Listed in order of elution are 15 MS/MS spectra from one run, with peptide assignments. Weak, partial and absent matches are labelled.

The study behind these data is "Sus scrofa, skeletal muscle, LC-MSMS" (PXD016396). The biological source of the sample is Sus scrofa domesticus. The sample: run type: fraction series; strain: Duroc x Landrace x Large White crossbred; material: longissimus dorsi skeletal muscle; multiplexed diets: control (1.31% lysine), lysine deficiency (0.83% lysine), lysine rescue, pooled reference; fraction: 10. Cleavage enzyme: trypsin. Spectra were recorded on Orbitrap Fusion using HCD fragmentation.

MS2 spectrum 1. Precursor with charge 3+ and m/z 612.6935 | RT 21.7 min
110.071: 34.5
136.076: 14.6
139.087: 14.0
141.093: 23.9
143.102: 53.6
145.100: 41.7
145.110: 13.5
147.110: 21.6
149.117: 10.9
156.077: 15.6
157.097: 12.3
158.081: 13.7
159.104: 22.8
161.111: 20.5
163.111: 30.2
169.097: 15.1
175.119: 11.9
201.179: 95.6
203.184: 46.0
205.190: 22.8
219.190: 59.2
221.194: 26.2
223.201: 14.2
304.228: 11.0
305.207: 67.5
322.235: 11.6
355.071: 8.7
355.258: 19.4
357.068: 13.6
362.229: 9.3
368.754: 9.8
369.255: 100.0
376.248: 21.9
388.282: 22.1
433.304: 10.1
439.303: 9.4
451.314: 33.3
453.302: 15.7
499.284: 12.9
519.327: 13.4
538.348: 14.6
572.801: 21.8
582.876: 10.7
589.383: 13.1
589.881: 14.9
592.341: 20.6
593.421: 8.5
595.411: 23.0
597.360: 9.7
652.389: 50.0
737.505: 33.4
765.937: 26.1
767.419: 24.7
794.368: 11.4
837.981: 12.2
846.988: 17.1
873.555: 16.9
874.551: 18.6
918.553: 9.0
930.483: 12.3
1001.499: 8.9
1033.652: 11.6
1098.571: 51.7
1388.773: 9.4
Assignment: [iTRAQ8plex]-K[iTRAQ8plex]PAYDGGSK[iTRAQ8plex] selected as M+1
Posterior probability: 99%
Interpreted peaks: 136.076 [imm. Y], 369.255 [b1++], 433.304 [y1-H2O+], 451.314 [y1+], 453.302 [b3++], 538.348 [y2+], 592.341 [b5++], 652.389 [y4+], 737.505 [b1+], 767.419 [y5+], 930.483 [y6+], 1001.499 [y7+], 1098.571 [y8+]

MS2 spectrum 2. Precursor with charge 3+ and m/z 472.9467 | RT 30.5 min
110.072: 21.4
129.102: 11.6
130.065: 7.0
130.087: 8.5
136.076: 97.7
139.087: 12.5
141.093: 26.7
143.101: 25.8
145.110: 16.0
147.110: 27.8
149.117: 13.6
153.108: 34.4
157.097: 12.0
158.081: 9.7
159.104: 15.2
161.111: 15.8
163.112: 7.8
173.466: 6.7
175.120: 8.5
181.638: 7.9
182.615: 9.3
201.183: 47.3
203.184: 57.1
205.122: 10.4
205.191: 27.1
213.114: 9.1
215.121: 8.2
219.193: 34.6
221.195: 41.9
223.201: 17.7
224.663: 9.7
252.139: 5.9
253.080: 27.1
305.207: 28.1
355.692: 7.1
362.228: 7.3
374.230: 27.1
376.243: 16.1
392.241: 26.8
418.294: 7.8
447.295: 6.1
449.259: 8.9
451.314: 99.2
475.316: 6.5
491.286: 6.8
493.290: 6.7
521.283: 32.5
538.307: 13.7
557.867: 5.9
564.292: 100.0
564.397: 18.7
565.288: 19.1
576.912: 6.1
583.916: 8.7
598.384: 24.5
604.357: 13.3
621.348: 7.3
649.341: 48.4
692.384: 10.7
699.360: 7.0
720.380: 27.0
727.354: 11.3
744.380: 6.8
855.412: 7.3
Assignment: [iTRAQ8plex]-SEQAVFK[iTRAQ8plex]
Posterior probability: 99%
Interpreted peaks: 305.207 [cleaved tag], 392.241 [b1+], 451.314 [y1+], 493.290 [a2+], 521.283 [b2+], 598.384 [y2+], 621.348 [a3+], 649.341 [b3+], 692.384 [a4+], 720.380 [b4+]

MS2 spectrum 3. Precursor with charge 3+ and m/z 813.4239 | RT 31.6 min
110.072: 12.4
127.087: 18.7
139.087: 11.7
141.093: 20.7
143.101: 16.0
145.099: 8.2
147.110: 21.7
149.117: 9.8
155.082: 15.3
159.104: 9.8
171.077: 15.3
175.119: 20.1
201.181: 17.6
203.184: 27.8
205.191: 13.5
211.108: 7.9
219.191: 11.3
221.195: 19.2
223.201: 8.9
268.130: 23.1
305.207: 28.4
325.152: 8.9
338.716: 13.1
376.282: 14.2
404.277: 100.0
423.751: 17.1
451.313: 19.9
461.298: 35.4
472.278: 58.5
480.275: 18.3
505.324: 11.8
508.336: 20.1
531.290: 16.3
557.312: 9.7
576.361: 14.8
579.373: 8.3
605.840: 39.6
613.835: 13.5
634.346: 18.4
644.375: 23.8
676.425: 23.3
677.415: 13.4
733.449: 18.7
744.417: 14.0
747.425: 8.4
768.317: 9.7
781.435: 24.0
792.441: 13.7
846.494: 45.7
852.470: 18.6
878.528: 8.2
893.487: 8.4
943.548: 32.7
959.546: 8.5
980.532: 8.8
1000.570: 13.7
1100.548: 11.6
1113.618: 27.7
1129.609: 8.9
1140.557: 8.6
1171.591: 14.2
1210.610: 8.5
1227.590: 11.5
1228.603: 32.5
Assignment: [iTRAQ8plex]-GDIGPC[Carbamidomethyl]GPP[Oxidation]GPPGIP[Oxidation]GPAGK[iTRAQ8plex]
Posterior probability: 30%
Other possibilities: [iTRAQ8plex]-GDIGPC[Carbamidomethyl]GPPGPP[Oxidation]GIP[Oxidation]GPAGK[iTRAQ8plex] - 5%
Interpreted peaks (top candidate): 338.716 [y4++], 423.751 [y6++], 451.313 [y1+], 508.336 [y2+], 579.373 [y3+], 676.425 [y4+], 733.449 [y5+], 744.417 [b5+], 846.494 [y6+]

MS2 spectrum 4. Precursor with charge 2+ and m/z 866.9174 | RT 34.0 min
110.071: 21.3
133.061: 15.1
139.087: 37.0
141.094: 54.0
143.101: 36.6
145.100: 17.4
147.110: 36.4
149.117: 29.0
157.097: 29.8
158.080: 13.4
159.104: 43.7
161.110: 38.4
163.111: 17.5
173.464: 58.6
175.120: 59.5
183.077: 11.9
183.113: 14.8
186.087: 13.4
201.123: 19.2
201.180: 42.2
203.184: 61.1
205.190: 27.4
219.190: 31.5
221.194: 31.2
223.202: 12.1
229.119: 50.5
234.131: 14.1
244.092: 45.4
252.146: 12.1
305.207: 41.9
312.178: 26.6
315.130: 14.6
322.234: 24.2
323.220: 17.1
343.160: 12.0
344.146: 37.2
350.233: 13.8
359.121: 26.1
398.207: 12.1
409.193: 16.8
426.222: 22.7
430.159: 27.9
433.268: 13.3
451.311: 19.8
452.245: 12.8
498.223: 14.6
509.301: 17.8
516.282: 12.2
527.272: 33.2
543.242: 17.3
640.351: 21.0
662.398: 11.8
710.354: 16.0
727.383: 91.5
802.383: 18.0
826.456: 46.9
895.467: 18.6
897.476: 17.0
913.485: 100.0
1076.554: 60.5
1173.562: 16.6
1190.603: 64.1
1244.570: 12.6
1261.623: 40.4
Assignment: LDDQANYSVSLTNHR
Posterior probability: 99%
Interpreted peaks: 110.071 [imm. H], 175.120 [y1+], 186.087 [int AN], 201.123 [a2+], 229.119 [b2+], 244.092 [int DQ], 312.178 [y2+], 315.130 [int DQA], 344.146 [b3+], 359.121 [int DDQ], 409.193 [y3-NH3+], 426.222 [y3+], 430.159 [int DDQA], 527.272 [y4+], 543.242 [b5+], 640.351 [y5+], 710.354 [y6-NH3+], 727.383 [y6+], 826.456 [y7+], 895.467 [y8-H2O+], 913.485 [y8+], 1076.554 [y9+], 1173.562 [y10-NH3+], 1190.603 [y10+], 1261.623 [y11+]

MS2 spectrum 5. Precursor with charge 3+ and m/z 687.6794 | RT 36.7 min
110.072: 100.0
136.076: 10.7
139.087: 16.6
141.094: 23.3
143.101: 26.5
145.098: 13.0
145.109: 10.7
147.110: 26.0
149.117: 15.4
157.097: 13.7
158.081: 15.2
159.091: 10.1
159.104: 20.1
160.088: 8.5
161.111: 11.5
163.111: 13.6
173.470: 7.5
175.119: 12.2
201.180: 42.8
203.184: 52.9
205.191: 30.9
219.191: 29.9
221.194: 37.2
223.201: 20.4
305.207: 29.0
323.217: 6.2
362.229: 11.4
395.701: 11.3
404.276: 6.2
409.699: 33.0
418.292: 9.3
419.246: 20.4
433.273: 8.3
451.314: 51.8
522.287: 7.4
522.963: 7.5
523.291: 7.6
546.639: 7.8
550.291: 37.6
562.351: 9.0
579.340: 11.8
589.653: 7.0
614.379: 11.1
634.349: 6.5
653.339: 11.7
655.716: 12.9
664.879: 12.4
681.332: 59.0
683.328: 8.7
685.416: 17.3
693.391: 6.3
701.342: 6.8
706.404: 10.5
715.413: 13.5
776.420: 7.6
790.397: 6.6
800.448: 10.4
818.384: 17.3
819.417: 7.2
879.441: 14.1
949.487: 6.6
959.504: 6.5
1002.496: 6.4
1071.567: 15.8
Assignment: [iTRAQ8plex]-NMMHIQSDN[Deamidated]AYK[iTRAQ8plex]
Posterior probability: 90%
Interpreted peaks: 110.072 [imm. H], 136.076 [imm. Y], 409.699 [b4++], 419.246 [b1+], 451.314 [y1+], 550.291 [b2+], 614.379 [y2+], 653.339 [a3+], 681.332 [b3+], 685.416 [y3+], 790.397 [a4+], 800.448 [y4+], 818.384 [b4+], 1002.496 [y6+]

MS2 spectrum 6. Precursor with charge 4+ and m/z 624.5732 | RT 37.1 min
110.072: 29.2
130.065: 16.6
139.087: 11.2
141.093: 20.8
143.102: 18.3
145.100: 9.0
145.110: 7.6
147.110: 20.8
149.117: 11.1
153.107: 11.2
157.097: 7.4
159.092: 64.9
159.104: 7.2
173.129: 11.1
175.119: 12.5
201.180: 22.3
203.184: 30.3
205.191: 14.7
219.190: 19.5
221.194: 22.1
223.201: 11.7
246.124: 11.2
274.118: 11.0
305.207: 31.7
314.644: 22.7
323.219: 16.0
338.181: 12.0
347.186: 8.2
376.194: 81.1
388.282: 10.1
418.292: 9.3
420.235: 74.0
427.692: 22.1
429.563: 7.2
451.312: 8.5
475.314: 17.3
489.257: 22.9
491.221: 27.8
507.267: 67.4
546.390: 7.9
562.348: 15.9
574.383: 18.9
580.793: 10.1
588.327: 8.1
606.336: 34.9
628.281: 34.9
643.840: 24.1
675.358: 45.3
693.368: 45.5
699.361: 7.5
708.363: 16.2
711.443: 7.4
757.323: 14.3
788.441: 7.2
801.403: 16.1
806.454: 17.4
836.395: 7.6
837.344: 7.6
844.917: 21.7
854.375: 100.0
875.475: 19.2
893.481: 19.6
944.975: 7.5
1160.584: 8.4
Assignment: [iTRAQ8plex]-N[Deamidated]SVSLSWEK[iTRAQ8plex]PEHDGGSR selected as M+1
Posterior probability: 90%
Interpreted peaks: 110.072 [imm. H], 159.092 [imm. W], 175.119 [y1+], 246.124 [int SW-CO], 274.118 [int SW], 314.644 [y6++], 376.194 [y4+], 420.235 [b1+], 427.692 [y8++], 429.563 [y9+++], 489.257 [b2-H2O+], 491.221 [y5+], 507.267 [b2+], 562.348 [int EK[iTRAQ8plex]], 588.327 [b3-H2O+], 606.336 [b3+], 628.281 [y6+], 643.840 [y9++], 675.358 [b4-H2O+], 693.368 [b4+], 699.361 [y10-H2O++], 708.363 [y10++], 757.323 [y7+], 788.441 [b5-H2O+], 801.403 [y11++], 806.454 [b5+], 836.395 [y12-NH3++], 837.344 [y8-NH3+], 844.917 [y12++], 854.375 [y8+], 875.475 [b6-H2O+], 893.481 [b6+], 944.975 [y14++], 1160.584 [b16++]

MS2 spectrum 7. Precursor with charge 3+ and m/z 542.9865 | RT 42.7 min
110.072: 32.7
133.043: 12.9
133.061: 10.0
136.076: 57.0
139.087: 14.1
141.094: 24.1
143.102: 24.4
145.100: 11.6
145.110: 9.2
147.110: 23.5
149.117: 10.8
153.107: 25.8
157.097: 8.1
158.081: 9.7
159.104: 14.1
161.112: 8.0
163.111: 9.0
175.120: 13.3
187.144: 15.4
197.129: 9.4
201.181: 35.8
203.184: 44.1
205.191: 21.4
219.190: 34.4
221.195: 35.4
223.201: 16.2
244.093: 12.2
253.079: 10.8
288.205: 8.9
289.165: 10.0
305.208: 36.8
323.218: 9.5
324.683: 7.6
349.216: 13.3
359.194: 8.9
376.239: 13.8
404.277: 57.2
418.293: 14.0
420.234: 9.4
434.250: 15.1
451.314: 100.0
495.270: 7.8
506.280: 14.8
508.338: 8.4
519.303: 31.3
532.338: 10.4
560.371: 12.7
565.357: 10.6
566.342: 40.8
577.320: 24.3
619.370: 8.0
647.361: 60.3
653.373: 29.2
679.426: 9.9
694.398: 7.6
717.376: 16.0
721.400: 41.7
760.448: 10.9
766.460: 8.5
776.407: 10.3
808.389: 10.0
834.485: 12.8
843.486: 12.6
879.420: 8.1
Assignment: [iTRAQ8plex]-VN[Deamidated]QITLSDK[iTRAQ8plex]
Posterior probability: 99%
Interpreted peaks: 305.208 [cleaved tag], 404.277 [b1+], 434.250 [y5++], 451.314 [y1+], 519.303 [b2+], 566.342 [y2+], 619.370 [a3+], 647.361 [b3+], 653.373 [y3+], 760.448 [b4+], 766.460 [y4+], 843.486 [b5-H2O+]

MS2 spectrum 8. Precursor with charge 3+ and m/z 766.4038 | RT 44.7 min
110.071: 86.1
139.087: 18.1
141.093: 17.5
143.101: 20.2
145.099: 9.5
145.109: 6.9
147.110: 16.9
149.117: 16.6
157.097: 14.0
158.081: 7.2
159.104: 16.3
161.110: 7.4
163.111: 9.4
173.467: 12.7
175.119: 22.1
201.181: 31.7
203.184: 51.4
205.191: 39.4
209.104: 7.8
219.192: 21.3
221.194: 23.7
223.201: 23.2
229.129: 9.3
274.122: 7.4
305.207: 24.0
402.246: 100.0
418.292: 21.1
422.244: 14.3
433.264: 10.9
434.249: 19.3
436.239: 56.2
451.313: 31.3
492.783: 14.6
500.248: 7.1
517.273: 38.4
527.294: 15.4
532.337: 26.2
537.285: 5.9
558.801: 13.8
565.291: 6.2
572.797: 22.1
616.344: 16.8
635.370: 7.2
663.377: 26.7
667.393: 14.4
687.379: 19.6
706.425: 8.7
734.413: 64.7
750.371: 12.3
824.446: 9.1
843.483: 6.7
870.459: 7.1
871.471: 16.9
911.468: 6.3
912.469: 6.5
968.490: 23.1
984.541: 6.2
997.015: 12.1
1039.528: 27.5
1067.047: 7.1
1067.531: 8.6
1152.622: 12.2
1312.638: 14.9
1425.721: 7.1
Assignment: [iTRAQ8plex]-INMAHLC[Carbamidomethyl]IAGSHAVN[Deamidated]GVAR selected as M+1
Posterior probability: 90%
Interpreted peaks: 110.071 [imm. H], 157.097 [int GV], 175.119 [y1+], 209.104 [int AH], 229.129 [y2-NH3+], 274.122 [int LC[Carbamidomethyl]], 402.246 [y4+], 418.292 [b1+], 436.239 [b5++], 492.783 [b6++], 500.248 [y5-NH3+], 517.273 [y5+], 532.337 [b2+], 572.797 [b7++], 616.344 [y6+], 663.377 [b3+], 687.379 [y7+], 706.425 [a4+], 734.413 [b4+], 824.446 [y8+], 843.483 [a5+], 871.471 [b5+], 911.468 [y9+], 912.469 [y9+ 13C], 968.490 [y10+], 984.541 [b6+], 1039.528 [y11+], 1152.622 [y12+], 1312.638 [y13+], 1425.721 [y14+]

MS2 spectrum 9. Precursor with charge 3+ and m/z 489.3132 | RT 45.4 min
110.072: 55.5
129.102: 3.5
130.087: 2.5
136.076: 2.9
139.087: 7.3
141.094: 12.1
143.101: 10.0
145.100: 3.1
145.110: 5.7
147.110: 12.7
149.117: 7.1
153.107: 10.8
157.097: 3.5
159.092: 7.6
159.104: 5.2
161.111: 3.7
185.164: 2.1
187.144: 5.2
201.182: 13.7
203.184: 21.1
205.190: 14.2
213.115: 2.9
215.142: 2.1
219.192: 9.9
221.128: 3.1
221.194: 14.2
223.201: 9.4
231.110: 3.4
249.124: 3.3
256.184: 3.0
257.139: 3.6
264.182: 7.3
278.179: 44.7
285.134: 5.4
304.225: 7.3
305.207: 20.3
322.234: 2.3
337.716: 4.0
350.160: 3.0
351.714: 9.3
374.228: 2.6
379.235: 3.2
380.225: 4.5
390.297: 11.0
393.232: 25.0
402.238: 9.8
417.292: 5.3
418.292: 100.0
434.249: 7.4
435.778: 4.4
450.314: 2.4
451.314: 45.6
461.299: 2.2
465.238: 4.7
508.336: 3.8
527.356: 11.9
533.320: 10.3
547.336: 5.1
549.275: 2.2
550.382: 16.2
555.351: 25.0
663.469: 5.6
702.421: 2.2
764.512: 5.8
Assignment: [iTRAQ8plex]-LHFTLVK[iTRAQ8plex]
Posterior probability: 98%
Interpreted peaks: 110.072 [imm. H], 221.128 [int FT-CO], 231.110 [int FT-H2O], 249.124 [int FT], 257.139 [int HF-CO], 278.179 [b2++], 285.134 [int HF], 351.714 [b3++], 390.297 [a1+], 393.232 [b4-H2O++], 402.238 [b4++], 418.292 [b1+], 451.314 [y1+], 527.356 [a2+], 550.382 [y2+], 555.351 [b2+], 663.469 [y3+], 702.421 [b3+], 764.512 [y4+]

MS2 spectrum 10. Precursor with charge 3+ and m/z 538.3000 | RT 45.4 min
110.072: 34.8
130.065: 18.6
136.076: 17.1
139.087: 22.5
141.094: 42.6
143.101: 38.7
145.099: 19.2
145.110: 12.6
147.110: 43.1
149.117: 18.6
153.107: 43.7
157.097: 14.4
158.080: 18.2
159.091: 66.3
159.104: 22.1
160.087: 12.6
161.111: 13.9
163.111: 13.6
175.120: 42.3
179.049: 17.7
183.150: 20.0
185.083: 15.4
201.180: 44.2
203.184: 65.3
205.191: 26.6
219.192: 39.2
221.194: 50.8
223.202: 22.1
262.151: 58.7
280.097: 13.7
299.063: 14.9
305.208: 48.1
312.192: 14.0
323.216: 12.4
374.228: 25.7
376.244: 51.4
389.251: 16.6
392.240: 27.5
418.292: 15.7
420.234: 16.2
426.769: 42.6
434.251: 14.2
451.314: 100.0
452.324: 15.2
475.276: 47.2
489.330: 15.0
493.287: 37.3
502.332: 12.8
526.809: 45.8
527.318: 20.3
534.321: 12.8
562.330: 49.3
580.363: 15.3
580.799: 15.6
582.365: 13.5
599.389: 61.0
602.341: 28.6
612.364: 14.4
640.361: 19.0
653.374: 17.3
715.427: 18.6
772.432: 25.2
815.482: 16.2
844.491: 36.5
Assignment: [iTRAQ8plex]-STFQGSTPLTIR selected as M+1
Posterior probability: 70%
Other possibilities: [iTRAQ8plex]-STFQ[Deamidated]GSTPLTIR - 25%
Interpreted peaks (top candidate): 175.120 [y1+], 389.251 [y3+], 392.240 [b1+], 475.276 [b2-H2O+], 493.287 [b2+], 502.332 [y4+], 582.365 [y5-NH3+], 599.389 [y5+], 612.364 [a3+], 640.361 [b3+], 844.491 [y8+]

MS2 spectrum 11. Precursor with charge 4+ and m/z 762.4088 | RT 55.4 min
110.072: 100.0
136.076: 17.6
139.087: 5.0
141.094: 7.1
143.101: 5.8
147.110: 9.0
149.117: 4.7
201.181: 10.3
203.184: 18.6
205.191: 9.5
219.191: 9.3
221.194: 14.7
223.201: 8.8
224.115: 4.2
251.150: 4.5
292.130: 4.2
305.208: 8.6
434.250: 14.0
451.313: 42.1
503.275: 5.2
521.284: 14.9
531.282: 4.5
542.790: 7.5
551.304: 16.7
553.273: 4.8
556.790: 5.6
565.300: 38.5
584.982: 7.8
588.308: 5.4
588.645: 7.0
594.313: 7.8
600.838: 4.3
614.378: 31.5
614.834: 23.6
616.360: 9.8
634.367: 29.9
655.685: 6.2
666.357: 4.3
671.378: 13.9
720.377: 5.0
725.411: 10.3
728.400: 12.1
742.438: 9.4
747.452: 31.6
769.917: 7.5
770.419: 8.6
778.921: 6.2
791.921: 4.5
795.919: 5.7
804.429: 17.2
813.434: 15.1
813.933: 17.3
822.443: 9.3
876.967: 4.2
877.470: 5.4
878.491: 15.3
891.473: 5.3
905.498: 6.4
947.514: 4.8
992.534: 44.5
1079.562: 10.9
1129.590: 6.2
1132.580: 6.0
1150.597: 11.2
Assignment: [iTRAQ8plex]-ESLIMNHVLNTSHLASSYQYK[iTRAQ8plex] selected as M+3
Posterior probability: 99%
Interpreted peaks: 110.072 [imm. H], 136.076 [imm. Y], 251.150 [int HL], 292.130 [int YQ], 434.250 [b1+], 451.313 [y1+], 503.275 [b2-H2O+], 521.284 [b2+], 531.282 [y6-H2O++], 556.790 [b7-NH3++], 565.300 [b7++], 594.313 [b13+++], 614.378 [y2+], 614.834 [b8++], 616.360 [b3-H2O+], 634.367 [b3+], 655.685 [b15+++], 671.378 [b9++], 725.411 [y3-NH3+], 728.400 [b10++], 742.438 [y3+], 747.452 [b4+], 769.917 [b11-H2O++], 770.419 [b11-H2O++ 13C], 778.921 [b11++], 813.434 [b12-H2O++], 813.933 [b12-H2O++ 13C], 822.443 [b12++], 878.491 [b5+], 905.498 [y4+], 947.514 [b14++], 992.534 [b6+], 1079.562 [y6+], 1129.590 [b7+], 1132.580 [y7-H2O+], 1150.597 [y7+]

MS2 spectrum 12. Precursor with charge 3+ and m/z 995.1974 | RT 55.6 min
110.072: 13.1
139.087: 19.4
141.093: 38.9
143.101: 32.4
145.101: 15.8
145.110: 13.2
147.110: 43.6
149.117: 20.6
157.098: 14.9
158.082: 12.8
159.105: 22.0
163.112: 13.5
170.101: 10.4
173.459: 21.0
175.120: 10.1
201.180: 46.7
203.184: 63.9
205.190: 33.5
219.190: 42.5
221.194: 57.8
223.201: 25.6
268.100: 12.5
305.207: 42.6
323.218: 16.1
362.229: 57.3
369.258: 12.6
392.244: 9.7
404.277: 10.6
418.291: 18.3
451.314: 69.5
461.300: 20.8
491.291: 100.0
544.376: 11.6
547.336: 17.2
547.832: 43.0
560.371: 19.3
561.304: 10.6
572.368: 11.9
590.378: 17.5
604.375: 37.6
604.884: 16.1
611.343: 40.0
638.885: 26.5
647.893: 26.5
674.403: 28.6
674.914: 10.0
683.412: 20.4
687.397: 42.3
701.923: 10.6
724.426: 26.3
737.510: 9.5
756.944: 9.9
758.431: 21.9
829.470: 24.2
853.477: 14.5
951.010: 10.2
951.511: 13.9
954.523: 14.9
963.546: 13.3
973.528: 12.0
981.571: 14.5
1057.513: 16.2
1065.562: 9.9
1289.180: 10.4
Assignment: [iTRAQ8plex]-K[iTRAQ8plex]EDLISAFGTDDQTEIC[Carbamidomethyl]K[iTRAQ8plex] selected as M+1
Posterior probability: 98%
Interpreted peaks: 369.258 [b1++], 451.314 [y1+], 491.291 [b3++], 547.832 [b4++], 604.375 [b5++], 611.343 [y2+], 638.885 [b6-H2O++], 647.893 [b6++], 674.403 [b7-H2O++], 674.914 [b7-NH3++], 683.412 [b7++], 724.426 [y3+], 737.510 [b1+], 756.944 [b8++], 853.477 [y4+], 951.010 [b12++], 951.511 [b12++ 13C], 954.523 [y5+], 981.571 [b3+], 1065.562 [b14++]

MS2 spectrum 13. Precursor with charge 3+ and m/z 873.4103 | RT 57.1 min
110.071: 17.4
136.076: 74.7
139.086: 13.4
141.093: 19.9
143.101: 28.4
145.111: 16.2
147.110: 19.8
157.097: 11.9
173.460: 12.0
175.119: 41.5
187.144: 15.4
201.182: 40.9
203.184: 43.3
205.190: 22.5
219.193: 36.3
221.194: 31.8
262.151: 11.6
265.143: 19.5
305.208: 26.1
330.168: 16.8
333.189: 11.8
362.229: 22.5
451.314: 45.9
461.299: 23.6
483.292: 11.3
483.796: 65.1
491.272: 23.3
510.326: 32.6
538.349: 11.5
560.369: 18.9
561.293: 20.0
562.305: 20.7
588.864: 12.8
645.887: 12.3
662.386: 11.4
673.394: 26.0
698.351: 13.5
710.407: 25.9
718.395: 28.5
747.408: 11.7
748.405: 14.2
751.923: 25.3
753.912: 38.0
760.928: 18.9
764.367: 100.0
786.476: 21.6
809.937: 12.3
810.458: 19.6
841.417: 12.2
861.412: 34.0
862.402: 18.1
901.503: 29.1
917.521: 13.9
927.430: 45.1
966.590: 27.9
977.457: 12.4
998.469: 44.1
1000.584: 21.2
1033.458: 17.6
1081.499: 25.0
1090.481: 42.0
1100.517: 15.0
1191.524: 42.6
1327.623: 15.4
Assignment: [iTRAQ8plex]-GEASDYATLDVTGGDYTTYASR selected as M+1
Posterior probability: 99%
Interpreted peaks: 136.076 [imm. Y], 175.119 [y1+], 262.151 [y2+], 330.168 [int TLD], 333.189 [y3+], 362.229 [b1+], 491.272 [b2+], 562.305 [b3+], 698.351 [y6+], 764.367 [b5+], 861.412 [y7+], 927.430 [b6+], 998.469 [b7+], 1033.458 [y9+], 1081.499 [b8-H2O+], 1090.481 [y10+], 1191.524 [y11+], 1327.623 [b10+]

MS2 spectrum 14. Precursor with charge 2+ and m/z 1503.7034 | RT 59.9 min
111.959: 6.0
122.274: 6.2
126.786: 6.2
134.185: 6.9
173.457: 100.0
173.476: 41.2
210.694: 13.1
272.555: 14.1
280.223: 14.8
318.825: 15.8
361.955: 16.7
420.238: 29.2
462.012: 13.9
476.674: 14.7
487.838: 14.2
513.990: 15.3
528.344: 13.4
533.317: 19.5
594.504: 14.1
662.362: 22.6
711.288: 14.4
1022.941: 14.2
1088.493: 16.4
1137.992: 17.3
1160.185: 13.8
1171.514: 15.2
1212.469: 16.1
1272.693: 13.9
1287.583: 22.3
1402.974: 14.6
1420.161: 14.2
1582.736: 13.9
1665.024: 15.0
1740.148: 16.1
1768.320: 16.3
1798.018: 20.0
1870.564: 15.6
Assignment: [iTRAQ8plex]-DLEEEEGPGSGGSGLPPPSC[Carbamidomethyl]FPGSWR selected as M+1
Posterior probability: 60%
Interpreted peaks: 420.238 [b1+], 533.317 [b2+], 662.362 [b3+], 1088.493 [b7-H2O+], 1287.583 [y11+]

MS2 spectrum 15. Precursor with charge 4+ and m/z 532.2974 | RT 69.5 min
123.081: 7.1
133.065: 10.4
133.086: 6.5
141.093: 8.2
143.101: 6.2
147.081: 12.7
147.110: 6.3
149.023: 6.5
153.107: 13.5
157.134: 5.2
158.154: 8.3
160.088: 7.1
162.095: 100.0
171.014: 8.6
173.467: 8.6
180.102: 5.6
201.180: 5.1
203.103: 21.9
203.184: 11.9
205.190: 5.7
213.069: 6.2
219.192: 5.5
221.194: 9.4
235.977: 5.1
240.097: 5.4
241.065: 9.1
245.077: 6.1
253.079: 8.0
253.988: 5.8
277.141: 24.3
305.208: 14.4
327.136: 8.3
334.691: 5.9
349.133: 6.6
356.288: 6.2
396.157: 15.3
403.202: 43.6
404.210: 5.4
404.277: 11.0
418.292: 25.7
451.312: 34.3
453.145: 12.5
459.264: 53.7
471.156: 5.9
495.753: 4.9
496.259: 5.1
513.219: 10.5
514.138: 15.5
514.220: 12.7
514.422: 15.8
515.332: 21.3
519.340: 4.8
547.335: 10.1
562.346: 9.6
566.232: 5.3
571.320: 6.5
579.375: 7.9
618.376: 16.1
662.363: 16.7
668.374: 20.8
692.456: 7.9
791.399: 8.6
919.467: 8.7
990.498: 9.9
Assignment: [iTRAQ8plex]-IEDEQALAMQLQK[iTRAQ8plex] selected as M+1
Posterior probability: 95%
Interpreted peaks: 418.292 [b1+], 451.312 [y1+], 519.340 [a2+], 547.335 [b2+], 562.346 [y2-NH3+], 579.375 [y2+], 662.363 [b3+], 692.456 [y3+], 791.399 [b4+], 919.467 [b5+], 990.498 [b6+]